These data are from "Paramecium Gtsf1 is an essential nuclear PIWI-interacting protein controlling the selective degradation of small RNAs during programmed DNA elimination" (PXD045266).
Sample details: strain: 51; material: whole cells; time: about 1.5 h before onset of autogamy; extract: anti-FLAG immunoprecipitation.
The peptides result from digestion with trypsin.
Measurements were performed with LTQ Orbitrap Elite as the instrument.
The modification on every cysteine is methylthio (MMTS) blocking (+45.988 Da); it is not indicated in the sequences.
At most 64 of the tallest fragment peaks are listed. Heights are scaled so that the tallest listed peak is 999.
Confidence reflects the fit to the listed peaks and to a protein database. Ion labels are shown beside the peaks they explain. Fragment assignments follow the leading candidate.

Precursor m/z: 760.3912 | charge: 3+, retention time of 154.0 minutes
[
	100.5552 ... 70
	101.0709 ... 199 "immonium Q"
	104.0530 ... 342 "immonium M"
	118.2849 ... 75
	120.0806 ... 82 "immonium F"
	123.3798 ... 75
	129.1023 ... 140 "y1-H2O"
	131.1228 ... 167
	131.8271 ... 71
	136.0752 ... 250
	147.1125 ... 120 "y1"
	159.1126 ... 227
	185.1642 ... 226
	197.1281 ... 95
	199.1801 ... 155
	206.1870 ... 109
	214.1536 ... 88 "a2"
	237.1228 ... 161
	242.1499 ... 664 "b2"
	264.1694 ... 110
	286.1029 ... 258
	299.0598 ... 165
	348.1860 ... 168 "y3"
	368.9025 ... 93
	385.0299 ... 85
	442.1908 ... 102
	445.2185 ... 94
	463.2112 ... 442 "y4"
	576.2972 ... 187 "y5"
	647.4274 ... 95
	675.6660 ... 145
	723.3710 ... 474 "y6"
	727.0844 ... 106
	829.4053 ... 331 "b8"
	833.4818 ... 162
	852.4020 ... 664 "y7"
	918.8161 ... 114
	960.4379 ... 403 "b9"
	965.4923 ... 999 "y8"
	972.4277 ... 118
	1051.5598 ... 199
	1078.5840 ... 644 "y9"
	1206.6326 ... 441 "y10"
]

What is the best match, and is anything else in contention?
IQSDSVQAMLQILEFLDSNK - 0.99

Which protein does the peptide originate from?
RNA helicase (PSON_ATCC_30995.1.T0060306, A0A8S1KMC8, Paramecium sonneborni), residues 384 to 403.

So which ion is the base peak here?
Peak m/z 965.4923 -> y8: the last 8 residues (LEFLDSNK), charge 1+.

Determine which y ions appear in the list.
y1, y3, y4, y5, y6, y7, y8, y9 and y10.

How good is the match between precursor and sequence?
Calculated m/z 760.3911 implies an error of +0.1 ppm.